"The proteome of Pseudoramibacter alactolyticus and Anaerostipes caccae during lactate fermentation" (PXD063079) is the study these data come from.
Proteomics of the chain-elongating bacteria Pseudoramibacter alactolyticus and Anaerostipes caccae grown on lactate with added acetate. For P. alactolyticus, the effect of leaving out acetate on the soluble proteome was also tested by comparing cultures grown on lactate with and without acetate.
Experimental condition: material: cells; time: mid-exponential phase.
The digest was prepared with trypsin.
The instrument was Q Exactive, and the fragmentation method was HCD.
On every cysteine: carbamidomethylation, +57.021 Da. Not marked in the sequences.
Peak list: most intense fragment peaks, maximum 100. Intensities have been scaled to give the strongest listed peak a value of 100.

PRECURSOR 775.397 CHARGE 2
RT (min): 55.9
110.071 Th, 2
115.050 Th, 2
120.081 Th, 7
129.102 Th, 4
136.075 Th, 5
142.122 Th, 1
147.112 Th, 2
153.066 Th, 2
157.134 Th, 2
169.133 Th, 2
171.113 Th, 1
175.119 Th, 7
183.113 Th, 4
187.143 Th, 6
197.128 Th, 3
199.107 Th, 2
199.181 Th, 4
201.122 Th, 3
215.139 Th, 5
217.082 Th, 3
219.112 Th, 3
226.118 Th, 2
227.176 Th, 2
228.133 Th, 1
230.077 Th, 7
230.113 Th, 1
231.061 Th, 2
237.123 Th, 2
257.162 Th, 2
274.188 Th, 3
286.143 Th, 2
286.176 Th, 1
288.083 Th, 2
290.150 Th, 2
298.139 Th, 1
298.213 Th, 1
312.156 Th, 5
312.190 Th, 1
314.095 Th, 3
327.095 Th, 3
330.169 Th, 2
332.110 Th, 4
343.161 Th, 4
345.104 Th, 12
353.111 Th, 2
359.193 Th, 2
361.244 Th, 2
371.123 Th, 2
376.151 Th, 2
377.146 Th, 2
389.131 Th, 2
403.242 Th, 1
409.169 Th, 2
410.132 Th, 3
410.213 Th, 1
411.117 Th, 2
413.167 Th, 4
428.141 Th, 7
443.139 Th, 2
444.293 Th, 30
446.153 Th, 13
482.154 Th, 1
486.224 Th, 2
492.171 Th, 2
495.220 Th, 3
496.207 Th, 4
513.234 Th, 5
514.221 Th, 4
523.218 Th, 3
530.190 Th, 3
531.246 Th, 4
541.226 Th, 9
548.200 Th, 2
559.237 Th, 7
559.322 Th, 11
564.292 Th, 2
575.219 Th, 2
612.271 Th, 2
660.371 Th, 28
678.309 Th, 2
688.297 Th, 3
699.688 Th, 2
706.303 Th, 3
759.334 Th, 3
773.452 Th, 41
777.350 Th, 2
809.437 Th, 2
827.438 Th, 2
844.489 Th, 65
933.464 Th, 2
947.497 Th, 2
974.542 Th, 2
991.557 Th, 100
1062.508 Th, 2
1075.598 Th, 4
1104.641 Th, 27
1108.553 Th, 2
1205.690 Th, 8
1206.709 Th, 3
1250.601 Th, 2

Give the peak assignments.
991.557 = y9, 844.489 = y8, 773.452 = y7, 444.293 = y4, 660.371 = y6, 1104.641 = y10, 446.153 = b5, 345.104 = b4, 559.322 = y5, 541.226 = b6-18, 1205.690 = y11, 175.119 = y1, 120.081 = F immonium, 559.237 = b6, 428.141 = b5-18, 230.077 = b3, 187.143 = int TL-28, 215.139 = int TL, 312.156 = int DTL-18, 332.110 = int DDT, 531.246 = a6, 219.112 = int FA, 197.128 = int TL-18, 217.082 = int DT, 688.297 = b7-18, 706.303 = b7, 327.095 = b4-18, 759.334 = b8-18, 274.188 = y2, 231.061 = int DD, 115.050 = b2, 288.083 = int GDD, 257.162 = y2-17, 389.131 = int GDDT, 678.309 = a7, 330.169 = int DTL, 286.176 = int ALT, 171.113 = int GI

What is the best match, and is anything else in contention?
1. GGDDTLFALTDGIVR (99%)